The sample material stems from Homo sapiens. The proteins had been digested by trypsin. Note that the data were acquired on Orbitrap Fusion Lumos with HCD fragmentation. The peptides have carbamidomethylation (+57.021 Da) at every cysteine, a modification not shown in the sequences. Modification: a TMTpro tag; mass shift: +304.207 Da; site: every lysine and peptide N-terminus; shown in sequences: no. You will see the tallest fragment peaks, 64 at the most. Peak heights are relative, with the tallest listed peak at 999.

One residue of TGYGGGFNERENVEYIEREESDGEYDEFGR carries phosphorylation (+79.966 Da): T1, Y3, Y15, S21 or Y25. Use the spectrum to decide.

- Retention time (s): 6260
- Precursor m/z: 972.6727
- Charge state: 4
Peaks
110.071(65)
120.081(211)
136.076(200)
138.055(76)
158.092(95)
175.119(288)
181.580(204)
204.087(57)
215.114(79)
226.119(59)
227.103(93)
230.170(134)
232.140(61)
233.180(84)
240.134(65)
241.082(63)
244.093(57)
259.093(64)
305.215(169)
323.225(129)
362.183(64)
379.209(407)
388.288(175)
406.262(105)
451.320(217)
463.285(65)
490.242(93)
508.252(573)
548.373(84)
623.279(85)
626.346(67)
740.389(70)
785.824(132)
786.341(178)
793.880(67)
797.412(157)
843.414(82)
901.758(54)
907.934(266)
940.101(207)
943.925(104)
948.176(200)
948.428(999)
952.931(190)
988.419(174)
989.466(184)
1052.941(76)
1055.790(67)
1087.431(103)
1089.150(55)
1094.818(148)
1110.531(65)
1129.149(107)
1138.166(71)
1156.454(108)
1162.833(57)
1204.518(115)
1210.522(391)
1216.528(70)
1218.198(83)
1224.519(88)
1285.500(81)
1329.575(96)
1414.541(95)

The modification must be on S21, not on Y25, to fit y6+ at 786.341 and y9+ at 1087.431. Ion evidence (b15++ at 989.466 and b17++ at 1110.531) fits S21, not Y15. The ion evidence from b6+ at 797.412, b14++ at 907.934 and b15++ at 989.466 matches a modified S21 and not a modification on Y3. The modified residue is S21: TGYGGGFNERENVEYIEREES[Phospho]DGEYDEFGR.

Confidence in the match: very strong
Assignments: {"120.081": "imm(F)", "136.076": "imm(Y)", "158.092": "y1-NH3+", "175.119": "y1+", "215.114": "y2-NH3+", "232.140": "y2+", "241.082": "EE-H2O internal", "244.093": "NE internal", "259.093": "EE internal", "305.215": "tag ion", "362.183": "y3-NH3+", "379.209": "y3+", "406.262": "b1+", "463.285": "b2+", "490.242": "y4-H2O+", "508.252": "y4+", "623.279": "y5+", "626.346": "b3+", "740.389": "b5+", "785.824": "y13-H3PO4++", "786.341": "y6+", "793.880": "b12++", "797.412": "b6+", "843.414": "b13++", "907.934": "b14++", "948.176": "precursor-H3PO4++++", "988.419": "y16-H3PO4++", "989.466": "b15++", "1052.941": "y17-H3PO4++", "1087.431": "y9+", "1110.531": "b17++", "1156.454": "y10-H3PO4+", "1285.500": "y11-H3PO4+", "1414.541": "y12-H3PO4+"}